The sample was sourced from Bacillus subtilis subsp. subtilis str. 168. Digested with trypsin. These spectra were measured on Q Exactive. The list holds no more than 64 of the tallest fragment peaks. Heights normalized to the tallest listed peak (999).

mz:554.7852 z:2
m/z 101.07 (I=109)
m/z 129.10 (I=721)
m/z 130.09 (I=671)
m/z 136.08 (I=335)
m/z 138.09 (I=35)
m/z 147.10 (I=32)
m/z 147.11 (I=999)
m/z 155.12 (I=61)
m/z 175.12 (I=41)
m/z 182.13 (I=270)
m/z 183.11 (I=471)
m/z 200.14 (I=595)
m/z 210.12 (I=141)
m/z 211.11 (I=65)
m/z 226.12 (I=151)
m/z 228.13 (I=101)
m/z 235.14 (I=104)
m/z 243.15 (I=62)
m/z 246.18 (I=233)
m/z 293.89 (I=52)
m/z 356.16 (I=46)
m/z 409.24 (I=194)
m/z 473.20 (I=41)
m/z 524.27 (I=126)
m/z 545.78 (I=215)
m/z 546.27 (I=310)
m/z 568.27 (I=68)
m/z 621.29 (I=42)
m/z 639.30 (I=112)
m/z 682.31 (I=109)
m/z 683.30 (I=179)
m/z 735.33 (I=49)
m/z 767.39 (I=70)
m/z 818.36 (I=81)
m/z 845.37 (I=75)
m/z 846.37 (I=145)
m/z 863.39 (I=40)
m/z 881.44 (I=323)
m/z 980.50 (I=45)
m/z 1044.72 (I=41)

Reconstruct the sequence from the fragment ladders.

The 2+ precursor ion, m/z 554.7852, has neutral mass 1107.556 Da.

y series, reading in from the C-terminus, initial value water plus a proton (19.018):
y1 147.11: +128.09 = K
y2 246.18: +99.07 = V
y3 409.24: +163.06 = Y
y4 524.27: +115.03 = D
y5 639.30: +115.03 = D
y6 767.39: +128.09 = K
y7 881.44: +114.05 = N
y8 980.50: +99.06 = V
Step from the final y ion to the whole peptide (MH+): 128.06 = Q

b ions read from the N-terminal end; the starting point is a proton (1.007):
b2 228.13: +227.12 = a gap that could be A + R, or L/I + N, or Q + V
b 863.39: +635.26 = an unassigned stretch
Going from the last b ion to the whole peptide (MH+ minus water): 227.16 = a gap that could be K + V

The peptide that matches is QVNKDDYVK, with a calculated mass of 1107.556 Da.

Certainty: near certain
What each peak is:
  101.07 a1
  129.10 y1-H2O
  130.09 y1-NH3
  136.08 immonium Y
  147.11 y1
  200.14 a2
  210.12 b2-H2O
  211.11 b2-NH3
  228.13 b2
  243.15 internal-NK
  246.18 y2
  409.24 y3
  473.20 internal-NKDD
  524.27 y4
  545.78 p-H2O++
  546.27 p-NH3++
  568.27 b5-NH3
  621.29 y5-H2O
  639.30 y5
  682.31 b6-H2O
  683.30 b6-NH3
  767.39 y6
  845.37 b7-H2O
  846.37 b7-NH3
  863.39 b7
  881.44 y7
  980.50 y8